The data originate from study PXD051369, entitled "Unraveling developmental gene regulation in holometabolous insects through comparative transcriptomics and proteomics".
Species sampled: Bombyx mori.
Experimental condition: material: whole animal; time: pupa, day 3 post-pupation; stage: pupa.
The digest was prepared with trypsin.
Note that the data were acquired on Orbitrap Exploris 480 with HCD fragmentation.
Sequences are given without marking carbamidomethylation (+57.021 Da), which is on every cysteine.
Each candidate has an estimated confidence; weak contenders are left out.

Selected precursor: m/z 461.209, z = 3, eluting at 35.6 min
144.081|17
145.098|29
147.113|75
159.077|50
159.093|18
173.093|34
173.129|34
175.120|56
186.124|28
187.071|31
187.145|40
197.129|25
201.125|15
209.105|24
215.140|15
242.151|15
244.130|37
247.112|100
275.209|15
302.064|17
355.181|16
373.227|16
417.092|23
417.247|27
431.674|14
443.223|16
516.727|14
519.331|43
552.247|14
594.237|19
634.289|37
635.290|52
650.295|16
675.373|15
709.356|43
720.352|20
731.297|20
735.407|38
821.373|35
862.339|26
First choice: ITAAVM[Oxidation]HM[Oxidation]GCMK
Certainty: weak
Not ruled out: ITAAVMHM[Oxidation]GCM[Oxidation]K (very weak); ITAAVM[Oxidation]HMGCM[Oxidation]K (very weak)
Localization is not certain.
What each peak is (best match): y_1 at 147.113; a_2 at 187.145; b_2-H2O at 197.129; b_2 at 215.140; y_7-CH4SO at 862.339